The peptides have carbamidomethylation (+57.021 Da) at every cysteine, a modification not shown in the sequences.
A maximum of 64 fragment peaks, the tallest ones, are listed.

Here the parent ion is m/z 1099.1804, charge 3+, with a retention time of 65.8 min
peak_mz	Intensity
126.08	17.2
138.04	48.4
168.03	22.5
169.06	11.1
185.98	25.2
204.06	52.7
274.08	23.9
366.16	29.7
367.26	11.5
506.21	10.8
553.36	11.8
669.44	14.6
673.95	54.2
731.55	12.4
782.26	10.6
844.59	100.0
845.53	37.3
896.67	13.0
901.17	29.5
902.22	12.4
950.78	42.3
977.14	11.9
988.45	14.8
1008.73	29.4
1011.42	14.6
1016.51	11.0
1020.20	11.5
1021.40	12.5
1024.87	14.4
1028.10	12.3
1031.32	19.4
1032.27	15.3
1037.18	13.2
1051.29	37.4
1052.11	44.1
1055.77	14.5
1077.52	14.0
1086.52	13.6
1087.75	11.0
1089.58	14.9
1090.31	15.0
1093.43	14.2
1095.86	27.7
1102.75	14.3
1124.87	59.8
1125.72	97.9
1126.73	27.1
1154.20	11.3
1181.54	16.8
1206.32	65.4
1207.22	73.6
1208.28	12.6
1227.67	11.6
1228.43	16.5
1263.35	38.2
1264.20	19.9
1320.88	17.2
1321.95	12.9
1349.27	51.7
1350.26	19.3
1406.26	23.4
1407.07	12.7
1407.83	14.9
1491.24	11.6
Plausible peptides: {"VSQGLNGDLYFSN[Deamidated]VLPEDTREDYICYAR": "fairly high"}
PTMs: deamidation on N13
Formula: C144H215N37O50S
Mass error: +1.7 ppm
Intensity explained: 36%
Cleavages seen: 13 of 27
Protein match: Neuronal cell adhesion molecule (NRCAM, Q92823)
Neutral mass: 3294.519 Da
Annotated peaks: 1089.58 -> y8, 673.95 -> y10^2 +TR, 731.55 -> y11^2 +D, 901.17 -> y14^2 +LPE, 950.78 -> y15^2 +V, 1051.29 -> y17^2 +SN[Deamidated], 1124.87 -> y18^2 +F, 1206.32 -> y19^2 +Y, 1263.35 -> y20^2 +L, 1320.88 -> y21^2 +D, 1349.27 -> y22^2 +G, 1406.26 -> y23^2 +N, 1491.24 -> y25^2 +GL, 844.59 -> b16-H2O^2 or y13^2, 1093.43 -> precursor-H2O^3

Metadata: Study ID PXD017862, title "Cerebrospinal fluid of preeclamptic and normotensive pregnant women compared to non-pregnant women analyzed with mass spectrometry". Sample species: Homo sapiens. The study asks whether pregnancy-related proteins in cerebrospinal fluid are associated with preeclampsia. CSF collected at spinal anesthesia from preeclamptic women, normotensive pregnant women and non-pregnant women was compared by label-free proteomics. Conditions of this sample: material: cerebrospinal fluid. Cleaved with trypsin. Tandem mass spectra were obtained on Orbitrap Fusion Lumos by means of HCD fragmentation. Fragment tolerance: 0.5 m/z.